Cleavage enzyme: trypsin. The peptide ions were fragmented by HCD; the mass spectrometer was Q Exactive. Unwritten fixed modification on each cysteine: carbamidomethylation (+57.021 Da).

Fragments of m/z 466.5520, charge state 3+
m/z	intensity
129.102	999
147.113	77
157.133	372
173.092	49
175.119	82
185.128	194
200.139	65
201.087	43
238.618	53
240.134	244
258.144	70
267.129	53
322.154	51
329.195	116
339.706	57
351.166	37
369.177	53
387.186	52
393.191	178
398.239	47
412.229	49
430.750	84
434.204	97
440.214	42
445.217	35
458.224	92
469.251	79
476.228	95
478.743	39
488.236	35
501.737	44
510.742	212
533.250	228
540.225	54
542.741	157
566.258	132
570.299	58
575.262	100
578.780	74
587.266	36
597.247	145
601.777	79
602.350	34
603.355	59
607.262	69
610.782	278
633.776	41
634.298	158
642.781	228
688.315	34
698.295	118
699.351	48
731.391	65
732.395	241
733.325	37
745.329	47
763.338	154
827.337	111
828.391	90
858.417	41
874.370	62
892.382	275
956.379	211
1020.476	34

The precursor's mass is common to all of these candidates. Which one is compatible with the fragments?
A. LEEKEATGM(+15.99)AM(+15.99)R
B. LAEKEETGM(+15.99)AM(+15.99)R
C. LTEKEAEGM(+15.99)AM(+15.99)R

Candidate B, LAEKEETGM(+15.99)AM(+15.99)R. Counting the matched b and y ions gives 8 for A, 13 for B and 7 for C.

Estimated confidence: confident
Interpreted peaks: 175.119: y1, 322.154: y2, 393.191: y3, 540.225: y4, 597.247: y5, 698.295: y6, 827.337: y7, 956.379: y8, 542.741: y9^2, 607.262: y10^2, 642.781: y11^2, 185.128: b2, 858.417: b8, 329.195: y3-CH4SO, 476.228: y4-CH4SO, 533.250: y5-CH4SO, 634.298: y6-CH4SO, 763.338: y7-CH4SO, 892.382: y8-CH4SO, 1020.476: y9-CH4SO, 510.742: y9-CH4SO^2, 575.262: y10-CH4SO^2, 610.782: y11-CH4SO^2, 633.776: y11-H2O^2, 157.133: a2, 445.217: prec-CH4SO^3, 369.177: internal-EKE-H2O, 387.186: internal-EKE, 458.224: internal-AEKE, 488.236: internal-KEET